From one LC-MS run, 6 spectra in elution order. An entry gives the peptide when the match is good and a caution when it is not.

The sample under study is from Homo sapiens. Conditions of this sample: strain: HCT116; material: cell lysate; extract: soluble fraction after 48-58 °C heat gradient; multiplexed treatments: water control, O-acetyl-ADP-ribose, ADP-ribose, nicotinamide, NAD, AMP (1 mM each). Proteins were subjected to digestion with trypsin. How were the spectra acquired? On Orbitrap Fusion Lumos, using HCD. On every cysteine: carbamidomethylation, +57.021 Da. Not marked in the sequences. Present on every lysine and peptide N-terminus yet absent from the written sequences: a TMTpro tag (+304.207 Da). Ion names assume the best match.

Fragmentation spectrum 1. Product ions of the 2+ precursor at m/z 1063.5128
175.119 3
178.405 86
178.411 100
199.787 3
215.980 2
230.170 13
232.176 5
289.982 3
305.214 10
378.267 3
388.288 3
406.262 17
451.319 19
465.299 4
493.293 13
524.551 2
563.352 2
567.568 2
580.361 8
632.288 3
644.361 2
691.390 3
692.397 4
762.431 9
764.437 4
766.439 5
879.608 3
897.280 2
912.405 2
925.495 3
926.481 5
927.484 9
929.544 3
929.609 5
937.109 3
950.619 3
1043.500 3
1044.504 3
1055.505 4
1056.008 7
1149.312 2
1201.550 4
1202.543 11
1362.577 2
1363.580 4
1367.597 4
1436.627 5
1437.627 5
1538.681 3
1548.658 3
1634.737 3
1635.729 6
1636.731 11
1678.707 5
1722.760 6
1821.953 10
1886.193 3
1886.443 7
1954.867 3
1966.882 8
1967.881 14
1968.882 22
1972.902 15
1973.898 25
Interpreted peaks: tag ion 305.214 | a1 378.267 | b1 406.262 | y1 451.319 | a2 465.299 | b2 493.293 | y2 580.361 | b4 691.390 | b5 762.431 | y3 766.439 | b6 925.495 | y4 926.481
Best candidate: TSPTAYCDCWEK
Estimated probability: 99%

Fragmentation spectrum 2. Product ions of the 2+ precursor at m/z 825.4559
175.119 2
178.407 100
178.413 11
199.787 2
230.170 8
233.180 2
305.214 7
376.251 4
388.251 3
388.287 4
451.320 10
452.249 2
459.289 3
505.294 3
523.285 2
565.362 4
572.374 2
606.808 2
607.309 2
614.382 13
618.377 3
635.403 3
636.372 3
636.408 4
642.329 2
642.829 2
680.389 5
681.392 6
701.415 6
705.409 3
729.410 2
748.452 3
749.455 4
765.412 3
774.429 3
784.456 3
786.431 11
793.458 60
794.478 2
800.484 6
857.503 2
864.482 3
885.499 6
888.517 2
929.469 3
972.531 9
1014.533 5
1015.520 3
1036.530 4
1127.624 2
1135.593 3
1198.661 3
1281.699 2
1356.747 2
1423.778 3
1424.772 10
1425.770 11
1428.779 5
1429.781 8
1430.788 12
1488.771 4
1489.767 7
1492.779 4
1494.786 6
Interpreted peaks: tag ion 305.214 | y1 451.320 | b1 452.249 | b2-CH4SO 459.289 | b2 523.285 | b3-CH4SO 572.374 | y2 614.382 | b3 636.372 | b4-CH4SO 701.415 | y3 729.410 | b4 765.412 | y4 786.431 | precursor-CH4SO^2 793.458 | b5-CH4SO 800.484 | b6-CH4SO 857.503 | b5 864.482 | y5 885.499 | b7-CH4SO 972.531 | y6 1014.533 | b7 1036.530 | y7 1127.624 | b8-CH4SO 1135.593 | y8 1198.661
Best candidate: M[Oxidation]ALEVGDYK
Estimated probability: 99%

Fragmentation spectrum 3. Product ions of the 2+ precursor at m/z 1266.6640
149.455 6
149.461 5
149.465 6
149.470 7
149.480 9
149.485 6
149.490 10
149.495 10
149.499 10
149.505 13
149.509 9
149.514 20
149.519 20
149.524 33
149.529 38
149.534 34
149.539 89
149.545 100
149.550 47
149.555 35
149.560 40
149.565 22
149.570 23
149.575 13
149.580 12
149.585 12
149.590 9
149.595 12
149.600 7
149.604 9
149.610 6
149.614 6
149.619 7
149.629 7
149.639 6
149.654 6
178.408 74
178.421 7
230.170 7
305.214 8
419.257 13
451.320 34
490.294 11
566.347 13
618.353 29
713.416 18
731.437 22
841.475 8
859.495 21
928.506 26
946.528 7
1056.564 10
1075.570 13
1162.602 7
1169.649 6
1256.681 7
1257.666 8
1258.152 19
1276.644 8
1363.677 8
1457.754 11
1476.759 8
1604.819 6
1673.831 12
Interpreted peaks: tag ion 305.214 | b1 419.257 | y1 451.320 | b2 490.294 | y2 566.347 | b3 618.353 | y3 713.416 | b4 731.437 | y4 841.475 | b5 859.495 | y5 928.506 | b6 946.528 | y6 1056.564 | b7 1075.570 | b8 1162.602 | y7 1169.649 | y8 1256.681 | precursor-H2O^2 1257.666 | precursor-NH3^2 1258.152 | b9 1276.644 | b10 1363.677 | y10 1457.754 | b11 1476.759 | b12 1604.819 | y12 1673.831
Best candidate: NAQLQSESNSLQSQFDK
Estimated probability: 99%

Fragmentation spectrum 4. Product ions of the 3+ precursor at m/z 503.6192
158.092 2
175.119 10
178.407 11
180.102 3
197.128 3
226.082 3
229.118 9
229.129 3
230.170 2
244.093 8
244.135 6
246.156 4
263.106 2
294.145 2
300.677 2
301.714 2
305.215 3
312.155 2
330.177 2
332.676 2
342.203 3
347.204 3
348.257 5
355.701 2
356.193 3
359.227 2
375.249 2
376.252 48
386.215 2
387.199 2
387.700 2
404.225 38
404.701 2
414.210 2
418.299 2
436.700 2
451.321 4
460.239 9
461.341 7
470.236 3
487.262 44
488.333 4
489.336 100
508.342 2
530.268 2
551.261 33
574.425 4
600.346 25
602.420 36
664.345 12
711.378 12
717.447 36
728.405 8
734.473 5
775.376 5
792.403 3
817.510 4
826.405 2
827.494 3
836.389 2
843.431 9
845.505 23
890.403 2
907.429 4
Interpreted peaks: y1-NH3 158.092 | y1 175.119 | internal LD 229.118 | y2-NH3 229.129 | internal DQ 244.093 | y2 246.156 | y6-CH4SO^2 300.677 | tag ion 305.215 | y3-NH3 330.177 | y6^2 332.676 | internal LLD 342.203 | y3 347.204 | a1 348.257 | b1 376.252 | y4-H2O 386.215 | y4-NH3 387.199 | y7-H2O^2 387.700 | y4 404.225 | a2 461.341 | y5-CH4SO 487.262 | b2 489.336 | y5 551.261 | a3 574.425 | y6-CH4SO 600.346 | b3 602.420 | y6 664.345 | b4 717.447 | y7-CH4SO 728.405 | y7-NH3 775.376 | y7 792.403 | a5 817.510 | b5-H2O 827.494 | y8-CH4SO 843.431 | b5 845.505 | y8-NH3 890.403 | y8 907.429
Best candidate: ALLDQLM[Oxidation]GTAR
Estimated probability: 99%

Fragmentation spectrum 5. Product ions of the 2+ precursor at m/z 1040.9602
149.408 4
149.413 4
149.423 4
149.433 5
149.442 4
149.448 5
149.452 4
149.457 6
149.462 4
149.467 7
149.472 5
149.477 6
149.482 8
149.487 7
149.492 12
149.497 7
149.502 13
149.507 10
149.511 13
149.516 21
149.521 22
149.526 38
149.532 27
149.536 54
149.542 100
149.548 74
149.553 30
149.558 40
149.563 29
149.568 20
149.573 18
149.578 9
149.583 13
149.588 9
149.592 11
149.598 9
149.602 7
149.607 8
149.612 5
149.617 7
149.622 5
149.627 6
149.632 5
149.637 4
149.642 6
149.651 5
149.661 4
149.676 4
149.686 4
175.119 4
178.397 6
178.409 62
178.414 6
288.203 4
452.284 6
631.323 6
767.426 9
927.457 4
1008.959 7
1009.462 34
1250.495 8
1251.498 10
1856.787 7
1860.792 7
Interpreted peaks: y1 175.119 | y2 288.203 | b1 452.284 | y5-CH4SO 631.323 | b4 767.426 | b5 927.457 | precursor-CH4SO^2 1008.959 | y10-CH4SO 1250.495 | y10-CH4SO 13C 1251.498
Best candidate: FSLDCPSCDMM[Oxidation]ELR
Estimated probability: 50%
Other candidates: FSLDCPSCDM[Oxidation]MELR [40%]
Too few site-determining ions to place the modification firmly.

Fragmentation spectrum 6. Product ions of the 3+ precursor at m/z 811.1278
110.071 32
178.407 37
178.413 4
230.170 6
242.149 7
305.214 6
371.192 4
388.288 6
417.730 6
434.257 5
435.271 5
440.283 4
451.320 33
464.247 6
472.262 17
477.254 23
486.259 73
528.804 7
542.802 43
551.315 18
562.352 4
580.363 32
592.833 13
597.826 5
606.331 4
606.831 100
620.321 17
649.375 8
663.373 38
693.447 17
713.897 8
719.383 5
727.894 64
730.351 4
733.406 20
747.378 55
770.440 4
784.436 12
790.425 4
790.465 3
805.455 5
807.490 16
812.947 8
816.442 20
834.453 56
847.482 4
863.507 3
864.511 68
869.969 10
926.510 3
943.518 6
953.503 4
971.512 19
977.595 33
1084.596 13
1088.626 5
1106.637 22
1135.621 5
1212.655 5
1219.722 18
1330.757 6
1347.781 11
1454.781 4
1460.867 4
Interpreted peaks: imm H 110.071 | internal LQ 242.149 | tag ion 305.214 | internal QLE 371.192 | b1 434.257 | y1 451.320 | b6-H2O^2 477.254 | b6^2 486.259 | b7^2 542.802 | y2-H2O 562.352 | y2 580.363 | b8-H2O^2 597.826 | b8^2 606.831 | b3 620.321 | b9^2 663.373 | y3 693.447 | b10-NH3^2 719.383 | b10^2 727.894 | b4 733.406 | b11^2 784.436 | y4-NH3 790.465 | precursor-NH3^3 805.455 | y4 807.490 | b12^2 812.947 | b5-H2O 816.442 | b5 834.453 | y5-NH3 847.482 | y5 864.511 | b13^2 869.969 | b14^2 926.510 | a6 943.518 | b6-H2O 953.503 | b6 971.512 | y6 977.595 | b7 1084.596 | y7-H2O 1088.626 | y7 1106.637 | b8 1212.655 | y8 1219.722 | y9-NH3 1330.757 | y9 1347.781 | b10 1454.781 | y10 1460.867
Best candidate: EGEITHLQLEIGNLEK
Estimated probability: 99%